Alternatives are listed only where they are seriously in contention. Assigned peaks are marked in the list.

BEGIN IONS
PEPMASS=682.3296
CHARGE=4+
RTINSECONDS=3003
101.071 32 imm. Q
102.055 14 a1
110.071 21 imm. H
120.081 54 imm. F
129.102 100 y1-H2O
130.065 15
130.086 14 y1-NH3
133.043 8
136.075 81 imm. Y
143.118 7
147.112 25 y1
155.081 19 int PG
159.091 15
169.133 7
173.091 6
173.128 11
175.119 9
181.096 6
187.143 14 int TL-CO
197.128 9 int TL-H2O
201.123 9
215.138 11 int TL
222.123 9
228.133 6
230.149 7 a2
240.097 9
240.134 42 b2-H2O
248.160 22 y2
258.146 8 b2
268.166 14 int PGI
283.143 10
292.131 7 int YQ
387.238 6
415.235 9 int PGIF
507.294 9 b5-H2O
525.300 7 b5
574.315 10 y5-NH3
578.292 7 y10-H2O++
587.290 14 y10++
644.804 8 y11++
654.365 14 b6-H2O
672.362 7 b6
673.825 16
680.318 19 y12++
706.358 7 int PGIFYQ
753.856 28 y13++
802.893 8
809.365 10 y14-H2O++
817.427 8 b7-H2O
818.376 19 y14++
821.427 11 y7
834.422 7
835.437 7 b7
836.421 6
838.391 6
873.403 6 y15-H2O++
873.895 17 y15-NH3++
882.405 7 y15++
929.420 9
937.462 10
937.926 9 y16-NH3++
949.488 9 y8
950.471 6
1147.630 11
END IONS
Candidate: EKPGIFYQQEFADSHQTEETLTK [near certain, 99%]
Modified residues: none
Elemental formula: C121H180N30O42
Monoisotopic mass: 2725.2871 Da
Share of listed intensity explained: 78%
Backbone bonds with an ion: 14 of 22
Source protein: Centrosome-associated protein ALMS1 (ALMS1, Q8TCU4)
Residues: 720-742
Species: Homo sapiens
Stretches of unproven order: E1-K2, P3-I5, S14-H15, T17-L21

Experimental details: Species: Homo sapiens. Recorded for this sample: material: ejaculated spermatozoa. The proteins were cleaved with trypsin. Fragmentation: HCD.